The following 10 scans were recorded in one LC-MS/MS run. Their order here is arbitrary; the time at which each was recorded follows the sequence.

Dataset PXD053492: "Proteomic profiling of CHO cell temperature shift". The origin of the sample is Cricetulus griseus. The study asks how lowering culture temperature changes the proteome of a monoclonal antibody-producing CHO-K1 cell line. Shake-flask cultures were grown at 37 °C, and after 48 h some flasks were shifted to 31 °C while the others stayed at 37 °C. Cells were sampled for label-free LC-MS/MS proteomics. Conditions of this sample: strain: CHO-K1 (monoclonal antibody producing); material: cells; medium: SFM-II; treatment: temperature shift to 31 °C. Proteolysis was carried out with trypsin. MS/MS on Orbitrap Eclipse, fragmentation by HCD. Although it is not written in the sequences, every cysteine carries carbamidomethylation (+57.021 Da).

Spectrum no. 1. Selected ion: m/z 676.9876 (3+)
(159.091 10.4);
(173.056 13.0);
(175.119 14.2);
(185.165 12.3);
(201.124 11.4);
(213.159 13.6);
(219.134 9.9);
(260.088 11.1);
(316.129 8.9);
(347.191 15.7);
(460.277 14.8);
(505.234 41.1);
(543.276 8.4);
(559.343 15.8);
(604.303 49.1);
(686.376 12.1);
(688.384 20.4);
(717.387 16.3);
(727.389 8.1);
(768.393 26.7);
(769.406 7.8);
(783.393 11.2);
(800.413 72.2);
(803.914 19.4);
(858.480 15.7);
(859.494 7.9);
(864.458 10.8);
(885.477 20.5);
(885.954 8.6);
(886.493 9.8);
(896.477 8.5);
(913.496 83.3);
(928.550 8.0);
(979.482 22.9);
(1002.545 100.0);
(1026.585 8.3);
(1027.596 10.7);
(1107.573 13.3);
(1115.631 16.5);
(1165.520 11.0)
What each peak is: 175.119 = y1, 505.234 = y4, 604.303 = y5, 717.387 = y6, 864.458 = y7, 979.482 = y8, 1107.573 = y9, 768.393 = y12^2+, 803.914 = y13^2+, 173.056 = b2, 260.088 = b3, 1165.520 = b10, 159.091 = imm W
Suggested sequence: DGSYAWEIKDFLVSQDR (high, 99%)
Probable second peptide in the scan: KLELSDNIISGGLEVLAEK (3+, m/z 676.71): 347.191 = y3, 460.277 = y4, 559.343 = y5, 688.384 = y6, 800.413 = b7, 913.496 = b8, 1002.545 = y10, 1026.585 = b9, 1115.631 = y11
tR = 110.8 min

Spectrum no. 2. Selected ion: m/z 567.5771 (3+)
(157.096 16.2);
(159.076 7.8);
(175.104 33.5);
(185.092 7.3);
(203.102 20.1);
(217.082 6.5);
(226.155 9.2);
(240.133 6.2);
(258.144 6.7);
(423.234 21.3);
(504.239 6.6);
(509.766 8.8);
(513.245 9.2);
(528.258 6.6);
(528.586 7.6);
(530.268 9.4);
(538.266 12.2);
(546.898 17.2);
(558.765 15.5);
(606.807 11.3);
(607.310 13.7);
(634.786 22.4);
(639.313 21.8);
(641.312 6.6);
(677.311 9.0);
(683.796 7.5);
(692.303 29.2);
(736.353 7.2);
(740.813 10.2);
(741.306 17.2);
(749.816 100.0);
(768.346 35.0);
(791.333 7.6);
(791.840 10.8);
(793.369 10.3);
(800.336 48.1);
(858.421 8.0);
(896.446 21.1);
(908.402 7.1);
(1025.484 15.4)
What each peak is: 423.234 = y3, 538.266 = y4, 639.313 = y5, 768.346 = y6, 896.446 = y7, 1025.484 = y8, 513.245 = y8^2+, 634.786 = y10^2+, 692.303 = y11^2+, 749.816 = y12^2+, 800.336 = y13^2+, 203.102 = b2, 504.239 = y8-18^2+, 683.796 = y11-17^2+, 740.813 = y12-18^2+, 741.306 = y12-17^2+, 791.333 = y13-18^2+, 185.092 = b2-18, 175.104 = a2, 217.082 = internal TD, 240.133 = internal EK-18, 258.144 = internal EK, 791.840 = y13-18^2+ isotope
Suggested sequence: TTDDNEEKETDTFR (high, 99%)
tR = 32.7 min

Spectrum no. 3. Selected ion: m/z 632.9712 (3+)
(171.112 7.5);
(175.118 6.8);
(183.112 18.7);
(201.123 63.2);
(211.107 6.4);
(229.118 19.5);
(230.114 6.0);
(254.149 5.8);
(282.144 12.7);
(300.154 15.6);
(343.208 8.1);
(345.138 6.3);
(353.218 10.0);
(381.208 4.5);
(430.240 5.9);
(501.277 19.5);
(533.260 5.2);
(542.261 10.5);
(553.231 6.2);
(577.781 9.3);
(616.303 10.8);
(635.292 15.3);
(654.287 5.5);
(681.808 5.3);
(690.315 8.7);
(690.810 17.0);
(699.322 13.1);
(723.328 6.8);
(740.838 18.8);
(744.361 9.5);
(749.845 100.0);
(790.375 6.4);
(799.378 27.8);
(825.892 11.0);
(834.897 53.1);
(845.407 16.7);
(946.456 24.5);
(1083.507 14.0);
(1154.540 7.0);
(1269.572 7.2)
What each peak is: 175.118 = y1, 343.208 = y3, 430.240 = y4, 501.277 = y5, 616.303 = y6, 744.361 = y7, 845.407 = y8, 946.456 = y9, 1083.507 = y10, 542.261 = y10^2+, 577.781 = y11^2+, 1269.572 = y12, 635.292 = y12^2+, 699.322 = y13^2+, 749.845 = y14^2+, 799.378 = y15^2+, 834.897 = y16^2+, 229.118 = b2, 300.154 = b3, 533.260 = y10-18^2+, 690.810 = y13-17^2+, 740.838 = y14-18^2+, 790.375 = y15-18^2+, 825.892 = y16-18^2+, 211.107 = b2-18, 282.144 = b3-18, 381.208 = b4-18, 201.123 = a2, 171.112 = internal VA, 230.114 = internal TQ, 345.138 = internal TQD
Suggested sequence: EVAVTQDAHTTQDASPAR (high, 99%)
tR = 35.0 min

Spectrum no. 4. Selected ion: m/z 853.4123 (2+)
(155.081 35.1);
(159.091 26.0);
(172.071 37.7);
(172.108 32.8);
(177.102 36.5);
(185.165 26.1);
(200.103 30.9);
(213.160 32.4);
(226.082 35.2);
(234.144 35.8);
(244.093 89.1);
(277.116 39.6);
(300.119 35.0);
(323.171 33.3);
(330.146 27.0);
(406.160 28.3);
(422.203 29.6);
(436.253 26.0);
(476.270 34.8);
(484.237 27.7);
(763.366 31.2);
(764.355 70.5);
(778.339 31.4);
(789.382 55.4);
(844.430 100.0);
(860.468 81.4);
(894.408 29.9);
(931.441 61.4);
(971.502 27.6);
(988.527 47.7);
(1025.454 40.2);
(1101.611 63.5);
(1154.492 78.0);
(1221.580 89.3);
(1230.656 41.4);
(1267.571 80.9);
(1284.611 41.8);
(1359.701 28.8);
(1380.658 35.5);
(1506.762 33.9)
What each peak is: 763.366 = y6, 894.408 = y7, 1025.454 = y8, 1154.492 = y9, 1267.571 = y10, 1380.658 = y11, 155.081 = b2, 422.203 = b5-17
Suggested sequence: GPGNLLEMMYQEPAR (fairly high, 90%)
Probable second peptide in the scan: QAFEELQGDLVELSK (2+, m/z 853.42): 200.103 = b2, 234.144 = y2, 476.270 = y4, 860.468 = y8, 988.527 = y9, 1101.611 = y10, 1230.656 = y11, 1359.701 = y12, 1506.762 = y13
tR = 103.5 min

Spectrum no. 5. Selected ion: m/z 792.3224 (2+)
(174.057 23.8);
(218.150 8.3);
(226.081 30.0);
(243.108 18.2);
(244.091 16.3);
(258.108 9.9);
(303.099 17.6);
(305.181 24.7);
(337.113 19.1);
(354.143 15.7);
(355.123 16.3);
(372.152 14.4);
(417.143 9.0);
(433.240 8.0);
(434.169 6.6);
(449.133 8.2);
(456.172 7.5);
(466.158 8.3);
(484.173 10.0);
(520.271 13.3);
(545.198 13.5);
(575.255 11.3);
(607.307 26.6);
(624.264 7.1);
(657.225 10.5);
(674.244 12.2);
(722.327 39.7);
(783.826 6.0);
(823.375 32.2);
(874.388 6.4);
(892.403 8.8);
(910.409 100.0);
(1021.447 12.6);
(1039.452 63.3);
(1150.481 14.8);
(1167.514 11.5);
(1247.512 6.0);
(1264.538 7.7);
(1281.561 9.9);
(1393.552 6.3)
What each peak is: 218.150 = y2, 305.181 = y3, 433.240 = y4, 520.271 = y5, 607.307 = y6, 722.327 = y7, 823.375 = y8, 910.409 = y9, 1039.452 = y10, 1167.514 = y11, 1281.561 = y12, 174.057 = b1, 303.099 = b2, 417.143 = b3, 545.198 = b4, 674.244 = b5, 892.403 = y9-18, 1021.447 = y10-18, 1150.481 = y11-17, 575.255 = y11-18^2+, 1264.538 = y12-17, 1393.552 = y13-17, 657.225 = b5-17, 783.826 = prec-17^2+, 226.081 = internal EN-18, 243.108 = internal NQ, 244.091 = internal EN, 258.108 = internal QE, 354.143 = internal ENQ-18, 372.152 = internal ENQ
Suggested sequence: [Acetyl]-MENQESTDSSQSAK (high, 99%)
tR = 37.6 min

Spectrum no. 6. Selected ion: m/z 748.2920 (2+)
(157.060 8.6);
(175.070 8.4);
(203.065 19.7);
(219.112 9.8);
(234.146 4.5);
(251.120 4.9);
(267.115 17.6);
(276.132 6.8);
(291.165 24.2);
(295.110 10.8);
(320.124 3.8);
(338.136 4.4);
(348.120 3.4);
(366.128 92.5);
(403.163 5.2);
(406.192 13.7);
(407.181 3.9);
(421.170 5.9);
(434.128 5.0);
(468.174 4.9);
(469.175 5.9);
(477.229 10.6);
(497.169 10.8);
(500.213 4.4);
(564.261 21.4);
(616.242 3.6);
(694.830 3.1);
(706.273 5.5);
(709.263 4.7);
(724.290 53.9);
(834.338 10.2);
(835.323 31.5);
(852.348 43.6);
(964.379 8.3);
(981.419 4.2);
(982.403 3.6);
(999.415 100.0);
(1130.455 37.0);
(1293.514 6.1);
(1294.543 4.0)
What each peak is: 234.146 = y2, 291.165 = y3, 406.192 = y4, 477.229 = y5, 564.261 = y6, 724.290 = y7, 852.348 = y8, 999.415 = y9, 500.213 = y9^2+, 1130.455 = y10, 1293.514 = y11, 203.065 = b2, 366.128 = b3, 497.169 = b4, 706.273 = y7-18, 834.338 = y8-18, 835.323 = y8-17, 348.120 = b3-18, 175.070 = a2, 338.136 = a3, 469.175 = a4, 267.115 = internal YM-28, 276.132 = internal FQ, 295.110 = internal YM
Suggested sequence: SDYMFQCSADGSK (high, 99%)
tR = 57.0 min

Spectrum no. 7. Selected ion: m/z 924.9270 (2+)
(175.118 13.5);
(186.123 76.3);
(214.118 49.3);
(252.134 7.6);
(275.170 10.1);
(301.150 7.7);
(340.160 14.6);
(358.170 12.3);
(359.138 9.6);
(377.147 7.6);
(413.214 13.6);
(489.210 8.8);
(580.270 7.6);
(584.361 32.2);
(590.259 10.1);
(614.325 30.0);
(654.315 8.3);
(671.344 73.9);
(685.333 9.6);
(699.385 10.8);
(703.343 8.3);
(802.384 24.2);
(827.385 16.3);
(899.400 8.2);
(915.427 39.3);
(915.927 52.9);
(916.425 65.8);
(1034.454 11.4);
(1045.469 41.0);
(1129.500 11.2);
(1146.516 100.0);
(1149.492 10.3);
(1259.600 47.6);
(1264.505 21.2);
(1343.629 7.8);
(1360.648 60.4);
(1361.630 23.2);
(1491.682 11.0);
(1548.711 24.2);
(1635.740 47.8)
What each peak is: 275.170 = y2, 614.325 = y5, 671.344 = y6, 802.384 = y7, 916.425 = y8, 1045.469 = y9, 1146.516 = y10, 1259.600 = y11, 1360.648 = y12, 1491.682 = y13, 1548.711 = y14, 1635.740 = y15, 214.118 = b2, 301.150 = b3, 358.170 = b4, 489.210 = b5, 590.259 = b6, 703.343 = b7, 654.315 = y6-17, 899.400 = y8-17, 1343.629 = y12-17, 340.160 = b4-18, 685.333 = b7-18, 915.427 = b9-18, 186.123 = a2, 915.927 = prec-18^2+, 377.147 = internal SGMT
Suggested sequence: NVSGMTLTENMGPNQQK (high, 99%)
tR = 63.7 min

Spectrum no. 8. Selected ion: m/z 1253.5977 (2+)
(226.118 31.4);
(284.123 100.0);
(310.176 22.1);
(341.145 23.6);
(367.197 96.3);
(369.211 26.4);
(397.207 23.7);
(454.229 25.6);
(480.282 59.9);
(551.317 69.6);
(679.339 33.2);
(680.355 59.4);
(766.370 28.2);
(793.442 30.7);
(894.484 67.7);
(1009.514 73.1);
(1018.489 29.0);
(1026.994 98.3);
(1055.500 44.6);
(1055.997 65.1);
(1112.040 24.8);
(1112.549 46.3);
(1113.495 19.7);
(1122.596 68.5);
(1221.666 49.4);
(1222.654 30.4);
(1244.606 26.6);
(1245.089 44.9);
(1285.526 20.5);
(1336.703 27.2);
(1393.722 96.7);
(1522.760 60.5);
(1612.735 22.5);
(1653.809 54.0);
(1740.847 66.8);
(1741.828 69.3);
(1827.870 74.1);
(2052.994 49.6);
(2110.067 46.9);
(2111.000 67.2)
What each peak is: 310.176 = y2, 367.197 = y3, 480.282 = y4, 551.317 = y5, 680.355 = y6, 793.442 = y7, 894.484 = y8, 1009.514 = y9, 1122.596 = y10, 1221.666 = y11, 1336.703 = y12, 1393.722 = y13, 1522.760 = y14, 1653.809 = y15, 1740.847 = y16, 1827.870 = y17, 2052.994 = y19, 1026.994 = y19^2+, 1055.500 = y20^2+, 1112.040 = y21^2+, 284.123 = b3, 397.207 = b4, 454.229 = b5, 679.339 = b7, 766.370 = b8, 1113.495 = b11, 1285.526 = b13, 1612.735 = b16, 1018.489 = y19-17^2+, 369.211 = a4, 1244.606 = prec-18^2+, 1245.089 = prec-17^2+, 226.118 = internal PQ, 1055.997 = y20^2+ isotope, 1112.549 = y21^2+ isotope
Suggested sequence: GPELGPQSSMEGDVLDTLEALGYK (high, 99%)
tR = 134.7 min

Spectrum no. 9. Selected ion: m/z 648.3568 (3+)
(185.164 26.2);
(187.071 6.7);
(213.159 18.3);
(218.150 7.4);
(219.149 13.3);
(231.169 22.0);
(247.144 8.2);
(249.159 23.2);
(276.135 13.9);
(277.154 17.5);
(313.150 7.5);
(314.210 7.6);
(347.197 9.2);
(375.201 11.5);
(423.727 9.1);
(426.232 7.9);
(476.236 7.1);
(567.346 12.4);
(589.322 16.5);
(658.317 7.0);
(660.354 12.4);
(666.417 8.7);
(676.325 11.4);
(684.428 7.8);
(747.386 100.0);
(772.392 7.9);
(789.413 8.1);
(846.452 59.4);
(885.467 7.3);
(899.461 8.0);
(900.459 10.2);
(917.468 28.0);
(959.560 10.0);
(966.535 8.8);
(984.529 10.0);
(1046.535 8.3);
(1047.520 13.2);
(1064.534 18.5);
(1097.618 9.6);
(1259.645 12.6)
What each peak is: 218.150 = y2, 347.197 = y3, 476.236 = y4, 589.322 = y5, 660.354 = y6, 747.386 = y7, 846.452 = y8, 423.727 = y8^2+, 959.560 = y9, 1259.645 = y12, 213.159 = b2, 314.210 = b3, 684.428 = b7, 984.529 = b10, 1097.618 = b11, 567.346 = b6-18, 666.417 = b7-18, 966.535 = b10-18, 185.164 = a2, 187.071 = internal GE
Suggested sequence: VLTVTAVGENLVSALEEAK (high, 99%)
tR = 130.0 min

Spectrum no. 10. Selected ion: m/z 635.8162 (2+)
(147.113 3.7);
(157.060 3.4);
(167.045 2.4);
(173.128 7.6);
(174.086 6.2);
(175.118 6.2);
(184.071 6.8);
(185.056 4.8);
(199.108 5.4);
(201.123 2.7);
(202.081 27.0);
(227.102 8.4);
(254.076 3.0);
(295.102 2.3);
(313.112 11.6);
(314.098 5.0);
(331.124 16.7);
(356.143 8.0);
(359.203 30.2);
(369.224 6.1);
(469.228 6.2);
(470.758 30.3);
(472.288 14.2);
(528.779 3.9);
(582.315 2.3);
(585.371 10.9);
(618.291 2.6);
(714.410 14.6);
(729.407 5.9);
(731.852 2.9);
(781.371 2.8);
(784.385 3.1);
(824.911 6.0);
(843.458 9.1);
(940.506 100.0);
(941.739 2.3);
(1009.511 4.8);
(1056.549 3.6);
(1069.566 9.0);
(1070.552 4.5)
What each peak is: 175.118 = y1, 359.203 = y3, 472.288 = y4, 585.371 = y5, 714.410 = y6, 843.458 = y7, 940.506 = y8, 470.758 = y8^2+, 202.081 = b2, 331.124 = b3, 184.071 = b2-18, 185.056 = b2-17, 313.112 = b3-18, 314.098 = b3-17, 174.086 = a2, 199.108 = internal EP-28, 227.102 = internal EP, 356.143 = internal EPE, 469.228 = internal PEEI, 582.315 = internal PEEII
Suggested sequence: NSEPEEIIPSR (high, 99%)
tR = 55.4 min